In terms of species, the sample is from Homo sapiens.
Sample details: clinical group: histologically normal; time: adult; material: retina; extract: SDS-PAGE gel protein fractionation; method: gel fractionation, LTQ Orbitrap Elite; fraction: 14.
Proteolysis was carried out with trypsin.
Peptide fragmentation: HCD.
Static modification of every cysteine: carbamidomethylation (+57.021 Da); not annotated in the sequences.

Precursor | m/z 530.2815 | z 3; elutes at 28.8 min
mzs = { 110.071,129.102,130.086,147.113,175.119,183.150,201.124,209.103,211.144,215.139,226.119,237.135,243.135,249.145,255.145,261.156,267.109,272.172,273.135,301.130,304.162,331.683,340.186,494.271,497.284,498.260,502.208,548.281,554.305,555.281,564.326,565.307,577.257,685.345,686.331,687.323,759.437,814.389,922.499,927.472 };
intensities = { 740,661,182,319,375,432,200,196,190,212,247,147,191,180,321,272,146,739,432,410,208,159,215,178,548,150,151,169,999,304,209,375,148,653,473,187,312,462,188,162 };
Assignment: KVQ[Deamidated]HAPLEMGPQPR
Estimated confidence: 0.99
Next best: -
Molecular formula: C69H113N21O20S
Error: +2.2 ppm
Protein's organism: Homo sapiens
Ions assigned: 554.305 (y5), 110.071 (Imm-H), 272.172 (y2), 685.345 (y6), 497.284 (y4), 814.389 (y7), 175.119 (y1), 565.307 (b5), 255.145 (y2-NH3), 226.119 (internal PQ), 340.186 (b3-NH3), 215.139 (internal LE-CO), 209.103 (internal HA), 243.135 (internal LE), 211.144 (b2-NH3), 249.145 (y4 2+), 494.271 (b4), 548.281 (y10 2+), 927.472 (y8), 331.683 (b6 2+), 267.109 (internal Q[Deamidated]H)